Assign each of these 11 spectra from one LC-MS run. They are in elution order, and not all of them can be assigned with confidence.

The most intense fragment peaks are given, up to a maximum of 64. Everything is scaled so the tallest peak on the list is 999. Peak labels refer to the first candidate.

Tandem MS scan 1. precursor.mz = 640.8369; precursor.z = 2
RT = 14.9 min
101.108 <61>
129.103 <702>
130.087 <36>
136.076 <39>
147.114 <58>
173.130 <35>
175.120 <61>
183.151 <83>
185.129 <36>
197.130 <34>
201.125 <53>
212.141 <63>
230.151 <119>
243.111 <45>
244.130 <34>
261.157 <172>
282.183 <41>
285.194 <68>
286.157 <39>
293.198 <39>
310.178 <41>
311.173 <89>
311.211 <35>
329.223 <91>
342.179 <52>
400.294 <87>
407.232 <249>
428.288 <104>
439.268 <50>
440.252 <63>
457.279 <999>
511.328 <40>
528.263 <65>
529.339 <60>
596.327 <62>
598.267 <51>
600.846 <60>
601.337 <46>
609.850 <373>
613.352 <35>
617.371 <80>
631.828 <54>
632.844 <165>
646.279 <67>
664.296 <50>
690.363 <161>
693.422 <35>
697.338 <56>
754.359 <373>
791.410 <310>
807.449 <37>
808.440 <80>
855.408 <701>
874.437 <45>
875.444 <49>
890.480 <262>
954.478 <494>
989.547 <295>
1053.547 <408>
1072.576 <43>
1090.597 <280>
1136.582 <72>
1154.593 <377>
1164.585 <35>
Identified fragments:
147.114,y1
310.178,y2
407.232,y3
617.371,y5
664.296,b6
874.437,b8
129.103,y1-H2O
130.087,y1-NH3
631.828,precursor-H2O++
101.108,immonium K
136.076,immonium Y
875.444,b8 iso1
Interpretation: EAGYKDPIPYK
Match confidence: 0.90
Mods: none | Elemental formula: C60H89N13O18 | Bonds covered: 4 of 10 | Protein: 7-cyano-7-deazaguanine synthase (queC, A0A8S0XY03) | Position in protein: 216-226

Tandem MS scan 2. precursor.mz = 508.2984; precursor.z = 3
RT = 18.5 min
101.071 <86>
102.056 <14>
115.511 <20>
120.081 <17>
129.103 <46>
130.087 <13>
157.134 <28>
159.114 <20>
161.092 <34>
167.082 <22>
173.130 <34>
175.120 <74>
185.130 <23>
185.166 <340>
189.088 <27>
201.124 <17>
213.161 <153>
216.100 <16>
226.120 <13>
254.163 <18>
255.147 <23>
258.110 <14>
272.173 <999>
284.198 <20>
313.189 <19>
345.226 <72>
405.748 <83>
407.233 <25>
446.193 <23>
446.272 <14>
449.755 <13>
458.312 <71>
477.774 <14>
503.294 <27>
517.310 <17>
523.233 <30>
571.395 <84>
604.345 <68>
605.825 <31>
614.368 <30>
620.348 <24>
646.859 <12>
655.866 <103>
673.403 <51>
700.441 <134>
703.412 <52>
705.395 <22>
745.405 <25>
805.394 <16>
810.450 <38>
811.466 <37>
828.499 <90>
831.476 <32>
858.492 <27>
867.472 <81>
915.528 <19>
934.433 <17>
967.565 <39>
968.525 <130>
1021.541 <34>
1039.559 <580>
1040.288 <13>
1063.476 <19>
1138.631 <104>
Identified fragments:
175.120,y1
272.173,y2
1138.631,y10
620.348,y11++
655.866,y12++
705.395,y13++
213.161,b2
284.198,b3
254.163,y2-H2O
255.147,y2-NH3
646.859,y12-H2O++
185.166,a2
173.130,IS-CO internal
201.124,IS internal
226.120,PQ internal
101.071,immonium Q
Interpretation: IVATGPQISLRDPR
Match confidence: 0.90
Mods: none | Elemental formula: C66H115N21O20 | Bonds covered: 6 of 13 | Protein: Antirepressor regulating drug resistance protein (DEACI_0897, A0A8S0Y225) | Position in protein: 428-441
Another precursor seems to contribute: TSQEIIGLR, 2+, precursor 508.80. Ions: b2 189.088, y3 345.226, b4 446.193, y4 458.312, y5 571.395, y6 700.441, y7 828.499, y8 915.528

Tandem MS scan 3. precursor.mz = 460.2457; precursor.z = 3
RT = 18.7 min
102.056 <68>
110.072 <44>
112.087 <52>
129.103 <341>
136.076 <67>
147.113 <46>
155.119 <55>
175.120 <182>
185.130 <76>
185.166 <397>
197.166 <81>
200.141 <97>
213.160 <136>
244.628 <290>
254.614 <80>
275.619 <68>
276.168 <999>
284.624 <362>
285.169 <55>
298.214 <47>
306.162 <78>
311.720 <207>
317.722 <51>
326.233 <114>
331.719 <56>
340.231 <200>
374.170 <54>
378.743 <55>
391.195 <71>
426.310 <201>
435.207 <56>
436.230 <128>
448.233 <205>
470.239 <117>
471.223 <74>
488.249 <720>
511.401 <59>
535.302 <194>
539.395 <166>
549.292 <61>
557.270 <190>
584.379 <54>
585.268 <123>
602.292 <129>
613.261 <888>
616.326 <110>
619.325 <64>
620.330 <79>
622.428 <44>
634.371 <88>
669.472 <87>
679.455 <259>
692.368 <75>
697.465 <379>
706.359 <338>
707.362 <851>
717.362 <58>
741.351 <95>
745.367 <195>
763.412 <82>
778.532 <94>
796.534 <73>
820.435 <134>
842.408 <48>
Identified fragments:
175.120,y1
436.230,y3
535.302,y4
634.371,y5
763.412,y6
285.169,b2
448.233,b3
616.326,b5
745.367,b6
102.056,immonium E
112.087,immonium R-NH3
136.076,immonium Y
Interpretation: RQYPAEVVNFR
Match confidence: 0.90
Mods: none | Elemental formula: C62H95N19O17 | Bonds covered: 7 of 10 | Protein: ATP-grasp 4 super protein (DEACI_2861, A0A8S0X6B1) | Position in protein: 162-172

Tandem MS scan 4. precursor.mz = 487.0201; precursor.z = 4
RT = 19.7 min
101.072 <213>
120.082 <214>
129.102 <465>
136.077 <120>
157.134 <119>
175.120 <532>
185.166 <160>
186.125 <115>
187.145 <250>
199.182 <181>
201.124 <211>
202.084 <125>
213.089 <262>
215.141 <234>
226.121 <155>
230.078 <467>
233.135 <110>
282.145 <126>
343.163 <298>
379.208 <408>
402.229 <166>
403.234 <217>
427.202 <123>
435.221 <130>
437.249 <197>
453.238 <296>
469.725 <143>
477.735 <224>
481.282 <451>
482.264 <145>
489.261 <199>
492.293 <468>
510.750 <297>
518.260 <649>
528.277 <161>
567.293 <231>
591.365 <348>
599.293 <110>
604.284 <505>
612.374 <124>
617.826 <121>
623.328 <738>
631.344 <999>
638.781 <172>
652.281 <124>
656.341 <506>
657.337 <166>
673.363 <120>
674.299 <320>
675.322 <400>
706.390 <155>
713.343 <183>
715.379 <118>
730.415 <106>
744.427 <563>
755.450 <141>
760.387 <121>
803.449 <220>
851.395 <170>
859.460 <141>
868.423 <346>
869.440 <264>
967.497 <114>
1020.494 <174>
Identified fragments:
175.120,y1
427.202,y3
623.328,y5
453.238,y8++
1020.494,y9
510.750,y9++
567.293,y10++
617.826,y11++
612.374,b5
101.072,immonium Q
Interpretation: IKEIQVTLDGPQPVHDR
Match confidence: 0.90
Mods: none | Elemental formula: C85H141N25O27 | Bonds covered: 8 of 16 | Protein: 4Fe4S-binding SPASM domain protein (DEACI_2036, A0A8S0WGU8) | Position in protein: 197-213
Another precursor seems to contribute: IREEQPDVIGFR, 3+, precursor 486.93. Ions: y4 492.293, y5 591.365, b5 656.341, y6 706.390, y7 803.449, b7 868.423, b8 967.497

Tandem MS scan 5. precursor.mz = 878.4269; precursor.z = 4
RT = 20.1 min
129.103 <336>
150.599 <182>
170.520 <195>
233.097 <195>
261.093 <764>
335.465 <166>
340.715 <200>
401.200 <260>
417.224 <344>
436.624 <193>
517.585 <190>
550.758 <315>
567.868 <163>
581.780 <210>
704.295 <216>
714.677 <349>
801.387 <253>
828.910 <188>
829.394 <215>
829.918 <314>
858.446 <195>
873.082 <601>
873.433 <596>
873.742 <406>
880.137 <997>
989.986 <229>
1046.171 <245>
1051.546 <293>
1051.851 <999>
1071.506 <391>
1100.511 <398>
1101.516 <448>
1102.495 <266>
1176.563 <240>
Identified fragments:
417.224,y5
704.295,y8
1100.511,y12
550.758,y12++
828.910,y17++
261.093,b2
233.097,a2
1101.516,y12 iso1
Interpretation: MEVPPEKHPDPLPQGSDPVKMTPVAEDGDGAGGR
Match confidence: 0.60

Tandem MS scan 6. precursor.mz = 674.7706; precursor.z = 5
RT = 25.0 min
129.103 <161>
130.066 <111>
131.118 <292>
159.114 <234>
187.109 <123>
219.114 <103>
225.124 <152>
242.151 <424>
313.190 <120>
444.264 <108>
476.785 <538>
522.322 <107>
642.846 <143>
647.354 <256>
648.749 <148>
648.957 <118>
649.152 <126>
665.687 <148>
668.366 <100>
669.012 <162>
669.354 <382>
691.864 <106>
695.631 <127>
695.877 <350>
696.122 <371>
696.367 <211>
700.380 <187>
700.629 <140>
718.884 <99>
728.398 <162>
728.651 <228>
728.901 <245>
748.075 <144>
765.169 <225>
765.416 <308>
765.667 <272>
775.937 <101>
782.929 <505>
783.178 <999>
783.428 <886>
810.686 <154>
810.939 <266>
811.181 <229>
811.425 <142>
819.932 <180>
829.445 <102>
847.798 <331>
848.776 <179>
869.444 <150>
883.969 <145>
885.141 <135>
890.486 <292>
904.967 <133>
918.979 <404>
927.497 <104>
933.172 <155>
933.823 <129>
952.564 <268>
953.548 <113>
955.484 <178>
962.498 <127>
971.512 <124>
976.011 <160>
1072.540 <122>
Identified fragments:
522.322,y10++
748.075,y20+++
847.798,y24+++
890.486,y25+++
933.172,y26+++
242.151,b2
313.190,b3
728.398,b14++
225.124,b2-NH3
976.011,b18-H2O++
728.901,b14++ iso1
Interpretation: LQAFIQQGGGKPVMVREEDKDLGTASGLLRR
Match confidence: 0.90
Mods: none | Elemental formula: C145H245N45O45S | Bonds covered: 8 of 30 | Protein: N-acetylmuramoyl-L-alanine amidase (DEACI_0841, A0A8S0W6V9) | Position in protein: 78-108

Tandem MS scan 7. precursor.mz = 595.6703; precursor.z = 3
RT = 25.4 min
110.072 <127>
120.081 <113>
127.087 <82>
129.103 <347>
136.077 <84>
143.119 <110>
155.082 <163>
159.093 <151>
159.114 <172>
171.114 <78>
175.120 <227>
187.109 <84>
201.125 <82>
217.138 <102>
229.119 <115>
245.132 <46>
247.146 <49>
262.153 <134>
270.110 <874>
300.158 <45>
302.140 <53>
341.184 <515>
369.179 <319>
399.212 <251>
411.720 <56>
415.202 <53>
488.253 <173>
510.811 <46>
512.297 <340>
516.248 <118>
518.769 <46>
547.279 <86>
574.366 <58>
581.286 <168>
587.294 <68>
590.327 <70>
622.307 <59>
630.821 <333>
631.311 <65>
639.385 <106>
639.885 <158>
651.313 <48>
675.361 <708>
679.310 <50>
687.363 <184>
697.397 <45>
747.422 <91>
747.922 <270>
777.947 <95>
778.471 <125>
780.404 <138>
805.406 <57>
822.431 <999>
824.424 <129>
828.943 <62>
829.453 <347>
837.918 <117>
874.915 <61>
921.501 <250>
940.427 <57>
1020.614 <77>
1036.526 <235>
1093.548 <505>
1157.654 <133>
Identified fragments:
175.120,y1
639.385,y10++
747.422,y12++
828.943,y13++
110.072,immonium H
136.077,immonium Y
639.885,y10++ iso1
Interpretation: KYTDMPHLLLLERR
Match confidence: 0.90
Mods: none | Elemental formula: C80H133N23O21S | Bonds covered: 4 of 13 | Protein: nitrate reductase (quinone) (DEACI_1355, A0A8S0WF62) | Position in protein: 336-349

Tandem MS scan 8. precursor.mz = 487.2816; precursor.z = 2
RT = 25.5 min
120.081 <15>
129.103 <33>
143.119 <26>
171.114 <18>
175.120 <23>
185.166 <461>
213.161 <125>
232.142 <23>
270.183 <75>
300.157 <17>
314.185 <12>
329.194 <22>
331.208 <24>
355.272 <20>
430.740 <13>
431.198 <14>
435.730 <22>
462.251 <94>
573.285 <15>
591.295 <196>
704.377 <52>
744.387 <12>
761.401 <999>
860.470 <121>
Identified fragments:
175.120,y1
232.142,y2
331.208,y3
462.251,y4
591.295,y5
704.377,y6
761.401,y7
860.470,y8
430.740,y8++
213.161,b2
270.183,b3
314.185,y3-NH3
573.285,y5-H2O
185.166,a2
143.119,GL-CO internal
171.114,GL internal
300.157,GLE internal
431.198,GLEM internal
Interpretation: LVGLEMVGR
Match confidence: 0.99
Mods: none | Elemental formula: C42H76N12O12S | Bonds covered: 8 of 8 | Protein: Aminomethyltransferase (gcvT, A0A8S0WQU4) | Position in protein: 292-300

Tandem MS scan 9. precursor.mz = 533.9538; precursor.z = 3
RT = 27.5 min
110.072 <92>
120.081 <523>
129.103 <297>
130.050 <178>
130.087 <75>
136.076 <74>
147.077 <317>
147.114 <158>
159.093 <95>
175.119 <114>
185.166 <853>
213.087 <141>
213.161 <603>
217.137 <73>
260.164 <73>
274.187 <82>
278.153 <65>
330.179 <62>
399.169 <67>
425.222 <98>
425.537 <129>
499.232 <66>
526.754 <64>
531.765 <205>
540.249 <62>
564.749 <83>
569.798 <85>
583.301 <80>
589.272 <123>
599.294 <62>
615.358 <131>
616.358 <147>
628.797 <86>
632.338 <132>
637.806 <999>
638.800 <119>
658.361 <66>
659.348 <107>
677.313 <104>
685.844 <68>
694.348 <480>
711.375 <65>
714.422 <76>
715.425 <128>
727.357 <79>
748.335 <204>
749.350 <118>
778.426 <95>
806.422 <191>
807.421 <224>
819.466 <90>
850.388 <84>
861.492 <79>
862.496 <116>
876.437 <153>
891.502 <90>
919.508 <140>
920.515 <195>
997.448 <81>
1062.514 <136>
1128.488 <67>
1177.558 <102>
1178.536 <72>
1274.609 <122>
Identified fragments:
147.114,y1
278.153,y2
425.222,y3
540.249,y4
677.313,y5
748.335,y6
876.437,y7
1062.514,y8
531.765,y8++
1177.558,y9
589.272,y9++
1274.609,y10
637.806,y10++
425.537,y10+++
694.348,y11++
213.161,b2
727.357,b12++
129.103,y1-H2O
130.087,y1-NH3
628.797,y10-H2O++
685.844,y11-NH3++
185.166,a2
213.087,PD internal
399.169,PDW internal
110.072,immonium H
120.081,immonium F
159.093,immonium W
Interpretation: LVLPDWKAHDFMK
Match confidence: 0.99
Mods: none | Elemental formula: C76H114N18O18S | Bonds covered: 11 of 12 | Protein: FAD-dependent pyridine nucleotide-disulfide oxidoreductase (DEACI_0789, A0A8S0WHM5) | Position in protein: 272-284

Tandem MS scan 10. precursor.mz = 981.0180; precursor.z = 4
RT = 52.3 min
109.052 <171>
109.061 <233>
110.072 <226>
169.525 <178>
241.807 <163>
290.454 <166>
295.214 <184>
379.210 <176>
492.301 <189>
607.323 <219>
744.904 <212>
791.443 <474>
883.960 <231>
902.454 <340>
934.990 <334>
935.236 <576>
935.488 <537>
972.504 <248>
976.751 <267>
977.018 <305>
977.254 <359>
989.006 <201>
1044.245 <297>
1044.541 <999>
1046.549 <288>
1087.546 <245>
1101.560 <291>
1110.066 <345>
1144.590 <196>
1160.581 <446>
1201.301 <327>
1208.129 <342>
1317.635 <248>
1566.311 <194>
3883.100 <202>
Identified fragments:
902.454,y7
989.006,y17++
1110.066,y19++
1160.581,y20++
379.210,b4
492.301,b5
607.323,b6
791.443,b8
744.904,b15++
1101.560,y19-NH3++
1208.129,y21-H2O++
976.751,precursor-NH3++++
110.072,immonium H
Interpretation: LAHGIDALPASLEEALTELSKDSVMKDALGEHIYQR
Match confidence: 0.90
Mods: none | Elemental formula: C171H278N46O57S | Bonds covered: 9 of 35 | Protein: Glutamine synthetase (DEACI_1897, A0A8S0VWU5) | Position in protein: 378-413

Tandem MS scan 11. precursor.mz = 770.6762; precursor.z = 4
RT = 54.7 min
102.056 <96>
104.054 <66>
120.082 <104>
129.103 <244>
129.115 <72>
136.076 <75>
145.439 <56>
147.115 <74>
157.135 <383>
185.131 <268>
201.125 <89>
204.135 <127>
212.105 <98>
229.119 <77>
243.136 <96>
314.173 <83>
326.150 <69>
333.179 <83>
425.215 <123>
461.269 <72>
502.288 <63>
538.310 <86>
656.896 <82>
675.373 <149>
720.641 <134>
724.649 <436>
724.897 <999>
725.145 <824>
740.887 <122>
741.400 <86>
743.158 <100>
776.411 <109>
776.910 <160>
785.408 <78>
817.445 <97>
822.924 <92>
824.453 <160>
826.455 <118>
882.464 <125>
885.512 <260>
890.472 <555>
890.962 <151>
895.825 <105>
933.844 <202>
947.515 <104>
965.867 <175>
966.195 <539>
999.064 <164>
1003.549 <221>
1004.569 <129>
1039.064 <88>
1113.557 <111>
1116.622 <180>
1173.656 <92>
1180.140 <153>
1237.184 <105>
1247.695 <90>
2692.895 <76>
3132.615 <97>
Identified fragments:
147.115,y1
204.135,y2
333.179,y3
461.269,y4
675.373,y6
890.472,y8
1003.549,y9
1116.622,y10
822.924,y15++
824.453,y23+++
965.867,y27+++
724.649,y27++++
185.131,b2
1039.064,b20++
129.103,y1-H2O
785.408,y7-H2O
157.135,a2
326.150,PNN internal
425.215,PNNV internal
102.056,immonium E
724.897,y27++++ iso1
725.145,y27++++ iso2
966.195,y27+++ iso1
Interpretation: LAPNNVLTSALKNVNDAVELISQDVKEGK
Match confidence: 0.90
Mods: none | Elemental formula: C133H227N37O46 | Bonds covered: 11 of 28 | Protein: Basic membrane protein (DEACI_0588, A0A8S0XX55) | Position in protein: 262-290

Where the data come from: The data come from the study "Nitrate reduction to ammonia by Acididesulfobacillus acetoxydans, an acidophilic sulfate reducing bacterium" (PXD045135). Derived from Acididesulfobacillus acetoxydans. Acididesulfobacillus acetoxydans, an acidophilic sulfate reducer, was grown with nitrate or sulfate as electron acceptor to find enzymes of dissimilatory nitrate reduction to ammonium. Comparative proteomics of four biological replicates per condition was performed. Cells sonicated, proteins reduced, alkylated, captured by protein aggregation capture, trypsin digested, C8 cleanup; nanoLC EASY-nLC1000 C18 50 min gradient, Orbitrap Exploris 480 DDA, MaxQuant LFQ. Proteolytic enzyme: trypsin. Tandem mass spectra were obtained on Orbitrap Exploris 480 by means of HCD fragmentation.